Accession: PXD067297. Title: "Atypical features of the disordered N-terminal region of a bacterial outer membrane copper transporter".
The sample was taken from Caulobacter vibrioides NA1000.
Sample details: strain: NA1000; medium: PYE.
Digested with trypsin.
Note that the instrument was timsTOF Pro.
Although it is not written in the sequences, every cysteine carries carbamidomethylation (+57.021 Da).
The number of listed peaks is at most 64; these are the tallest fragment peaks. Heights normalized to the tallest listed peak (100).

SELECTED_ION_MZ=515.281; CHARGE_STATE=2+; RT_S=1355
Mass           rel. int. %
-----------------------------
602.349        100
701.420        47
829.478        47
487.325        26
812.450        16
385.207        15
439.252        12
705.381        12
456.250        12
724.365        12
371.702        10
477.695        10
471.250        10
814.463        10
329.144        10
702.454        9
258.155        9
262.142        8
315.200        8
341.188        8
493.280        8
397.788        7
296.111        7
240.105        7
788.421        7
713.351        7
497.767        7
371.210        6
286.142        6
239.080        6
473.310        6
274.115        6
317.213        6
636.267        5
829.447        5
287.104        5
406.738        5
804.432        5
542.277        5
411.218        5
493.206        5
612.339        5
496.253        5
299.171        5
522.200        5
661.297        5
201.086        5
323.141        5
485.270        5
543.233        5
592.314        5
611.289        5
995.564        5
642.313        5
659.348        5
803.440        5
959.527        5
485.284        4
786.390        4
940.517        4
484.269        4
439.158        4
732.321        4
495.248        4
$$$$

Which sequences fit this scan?
* AEQVDGLVAK, 99%

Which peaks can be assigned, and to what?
[(201.086, "b2"), (286.142, "DGL internal"), (317.213, "y3"), (329.144, "b3"), (385.207, "VDGL internal"), (471.250, "y9-NH3++"), (487.325, "y5"), (543.233, "b5"), (602.349, "y6"), (701.420, "y7"), (713.351, "b7"), (812.450, "y8-NH3"), (829.478, "y8"), (940.517, "y9-H2O")]